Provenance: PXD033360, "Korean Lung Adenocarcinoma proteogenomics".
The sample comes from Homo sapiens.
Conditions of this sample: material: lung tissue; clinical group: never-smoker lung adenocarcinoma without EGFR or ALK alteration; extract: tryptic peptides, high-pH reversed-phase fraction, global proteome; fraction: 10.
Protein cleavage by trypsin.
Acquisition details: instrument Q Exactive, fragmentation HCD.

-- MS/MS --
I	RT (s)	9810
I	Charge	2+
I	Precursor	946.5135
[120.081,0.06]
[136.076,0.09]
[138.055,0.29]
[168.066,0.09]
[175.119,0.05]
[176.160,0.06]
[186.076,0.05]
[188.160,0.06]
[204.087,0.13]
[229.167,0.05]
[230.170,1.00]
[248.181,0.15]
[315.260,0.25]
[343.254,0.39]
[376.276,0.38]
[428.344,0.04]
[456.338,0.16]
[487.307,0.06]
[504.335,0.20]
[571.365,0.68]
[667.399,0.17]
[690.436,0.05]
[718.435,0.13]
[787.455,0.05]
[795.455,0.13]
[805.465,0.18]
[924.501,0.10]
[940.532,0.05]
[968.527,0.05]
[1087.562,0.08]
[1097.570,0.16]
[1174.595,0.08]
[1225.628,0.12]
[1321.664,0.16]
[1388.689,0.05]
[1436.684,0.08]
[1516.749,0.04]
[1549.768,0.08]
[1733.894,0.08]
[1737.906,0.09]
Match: [TMT6plex]-LLDFSYEQYQK[TMT6plex]
Match probability: 99%
Mods: a TMT 6/10/11-plex tag on the N-terminus and a TMT 6/10/11-plex tag on K11
Formula: C83[13C]8H136N16[15N]2O25
Calculated mass: 1891.0133 Da
Mass error: -0.5 ppm
Intensity explained: 82%
Species: Homo sapiens
Residues whose order the peaks leave open: none
Annotated peaks: 120.081: F immonium, 136.076: Y immonium, 230.170: intact tag, 315.260: a(1), 343.254: b(1), 376.276: y(1), 428.344: a(2), 456.338: b(2), 487.307: y(2)-NH3, 504.335: y(2), 571.365: b(3), 667.399: y(3), 690.436: a(4), 718.435: b(4), 787.455: b(5)-H2O, 795.455: y(4), 805.465: b(5), 924.501: y(5), 940.532: a(6), 968.527: b(6), 1087.562: y(6), 1097.570: b(7), 1174.595: y(7), 1225.628: b(8), 1321.664: y(8), 1388.689: b(9), 1436.684: y(9), 1516.749: b(10), 1549.768: y(10)